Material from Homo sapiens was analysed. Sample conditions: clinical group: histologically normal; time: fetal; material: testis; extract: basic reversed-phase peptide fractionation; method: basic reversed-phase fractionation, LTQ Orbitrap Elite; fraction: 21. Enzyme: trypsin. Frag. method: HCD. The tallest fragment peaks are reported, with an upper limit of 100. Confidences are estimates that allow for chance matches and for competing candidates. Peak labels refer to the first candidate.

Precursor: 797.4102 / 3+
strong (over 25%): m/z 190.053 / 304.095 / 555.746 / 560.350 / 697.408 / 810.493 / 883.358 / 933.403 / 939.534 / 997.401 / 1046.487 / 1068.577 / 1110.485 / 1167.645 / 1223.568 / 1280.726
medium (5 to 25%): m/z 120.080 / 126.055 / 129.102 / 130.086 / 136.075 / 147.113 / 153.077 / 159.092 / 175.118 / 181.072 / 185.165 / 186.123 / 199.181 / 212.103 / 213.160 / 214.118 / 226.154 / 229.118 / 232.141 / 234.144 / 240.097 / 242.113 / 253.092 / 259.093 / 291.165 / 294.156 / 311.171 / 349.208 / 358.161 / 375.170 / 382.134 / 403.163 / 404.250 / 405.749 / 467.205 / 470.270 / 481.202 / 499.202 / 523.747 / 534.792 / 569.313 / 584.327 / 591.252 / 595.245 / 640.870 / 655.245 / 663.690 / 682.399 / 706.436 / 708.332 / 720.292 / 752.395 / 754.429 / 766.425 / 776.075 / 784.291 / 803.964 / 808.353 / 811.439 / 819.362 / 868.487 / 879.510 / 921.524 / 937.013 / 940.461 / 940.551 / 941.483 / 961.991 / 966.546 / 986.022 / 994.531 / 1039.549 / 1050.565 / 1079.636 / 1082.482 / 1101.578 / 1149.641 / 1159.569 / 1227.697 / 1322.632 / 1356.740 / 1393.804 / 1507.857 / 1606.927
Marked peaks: y1 +K = 147.113, y2 +S = 234.144, y3 +G = 291.165, y4 +L = 404.250, y5 +R = 560.350, y6 +H = 697.408, y6^2+ = 349.208, y7 +I = 810.493, y7^2+ = 405.749, y8 +E = 939.534, y8^2+ = 470.270, y9 +E = 1068.577, y9^2+ = 534.792, y10 +V = 1167.645, y10^2+ = 584.327, y11 +L = 1280.726, y11^2+ = 640.870, y12 +L = 1393.804, y13 +N = 1507.857, y13^2+ = 754.429, y14 +V = 1606.927, y14^2+ = 803.964, y15^2+ +E = 868.487, y16^2+ +H = 937.013, y17^2+ +D = 994.531, b1 +(ac)-M(ox) = 190.053, b2 +N = 304.095, b3 +V = 403.163, b5 +DH = 655.245, b6 +E = 784.291, b7 +V = 883.358, b8 +N = 997.401, b8^2+ = 499.202, b9 +L = 1110.485, b9^2+ = 555.746, b10 +L = 1223.568, b11 +V = 1322.632, y1-H2O = 129.102, y1-NH3 = 130.086, y8-H2O = 921.524, y9-H2O = 1050.565, y10-H2O = 1149.641, y17-NH3^2+ = 986.022, b2-CH4SO = 240.097, b5-CH4SO = 591.252, b6-CH4SO = 720.292, b7-CH4SO = 819.362, b8-CH4SO = 933.403, b9-CH4SO = 1046.487, b10-CH4SO = 1159.569, a3 = 375.170, precursor-CH4SO^3+ = 776.075, int. LV-CO = 185.165, int. NV-CO = 186.123, int. LV = 213.160, int. NV = 214.118, int. EV = 229.118, int. DH = 253.092, int. EE = 259.093, int. VEE = 358.161, int. DHE = 382.134, int. VDHE = 481.202
Peptide matches:
1. (ac)-M(ox)NVDHEVNLLVEEIHRLGSK [0.99]
Mods: acetylation on the N-terminus and oxidation on M1
Molecular formula: C102H168N30O34S
Calculated mass: 2389.2060 Da
Bonds covered: 19 of 19
Source protein: Costars family protein ABRACL (ABRACL, Q9P1F3)
Residues: 1-20
Order not shown by the fragments: none